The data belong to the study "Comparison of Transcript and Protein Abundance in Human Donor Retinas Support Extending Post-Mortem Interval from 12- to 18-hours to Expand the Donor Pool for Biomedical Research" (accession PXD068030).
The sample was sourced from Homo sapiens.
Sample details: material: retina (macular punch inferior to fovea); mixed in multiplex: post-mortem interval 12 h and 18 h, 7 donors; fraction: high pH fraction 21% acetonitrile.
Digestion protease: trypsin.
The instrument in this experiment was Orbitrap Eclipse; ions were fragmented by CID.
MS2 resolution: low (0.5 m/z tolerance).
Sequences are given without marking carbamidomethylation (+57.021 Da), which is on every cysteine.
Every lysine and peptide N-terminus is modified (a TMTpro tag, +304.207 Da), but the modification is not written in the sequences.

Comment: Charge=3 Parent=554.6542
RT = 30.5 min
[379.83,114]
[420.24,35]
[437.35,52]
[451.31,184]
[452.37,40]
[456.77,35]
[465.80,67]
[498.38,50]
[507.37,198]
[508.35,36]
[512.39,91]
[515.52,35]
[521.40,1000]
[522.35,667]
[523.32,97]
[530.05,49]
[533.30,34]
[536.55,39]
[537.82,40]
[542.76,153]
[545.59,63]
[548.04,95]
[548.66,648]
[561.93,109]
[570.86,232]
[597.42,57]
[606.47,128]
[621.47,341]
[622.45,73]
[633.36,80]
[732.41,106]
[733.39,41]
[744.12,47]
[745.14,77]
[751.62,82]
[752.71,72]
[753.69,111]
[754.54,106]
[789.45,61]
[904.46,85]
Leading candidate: DAAAVGN[Deamidated]HVAK
Confidence in the match: secure
Molecular formula: C60[13C]14H122N16[15N]4O22
Calculated monoisotopic mass: 1660.9394 Da
Error: +0.8 ppm
Share of listed intensity explained: 76%
Cleavages seen: 8 of 10
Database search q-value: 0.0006
Taxon: Homo sapiens
Observed mass: 1660.941 Da
Stretches of unproven order: none
Assignments:
[379.83,114] "y4 2+"
[420.24,35] "b1"
[437.35,52] "y5 2+"
[451.31,184] "y1"
[452.37,40] "y1 13C"
[456.77,35] "unknown"
[465.80,67] "y6 2+"
[498.38,50] "unknown"
[507.37,198] "unknown"
[508.35,36] "unknown"
[512.39,91] "b8-H2O 2+"
[515.52,35] "y7 2+"
[521.40,1000] "b8 2+"
[522.35,667] "y2"
[523.32,97] "y2 13C"
[530.05,49] "unknown"
[533.30,34] "unknown"
[536.55,39] "unknown"
[537.82,40] "unknown"
[542.76,153] "unknown"
[545.59,63] "unknown"
[548.04,95] "unknown"
[548.66,648] "precursor-H2O 3+"
[561.93,109] "b9-H2O 2+"
[570.86,232] "b9 2+"
[597.42,57] "unknown"
[606.47,128] "b10 2+"
[621.47,341] "y3"
[622.45,73] "y3 13C"
[633.36,80] "b4"
[732.41,106] "b5"
[733.39,41] "b5 13C"
[744.12,47] "unknown"
[745.14,77] "unknown"
[751.62,82] "unknown"
[752.71,72] "unknown"
[753.69,111] "unknown"
[754.54,106] "unknown"
[789.45,61] "b6"
[904.46,85] "b7"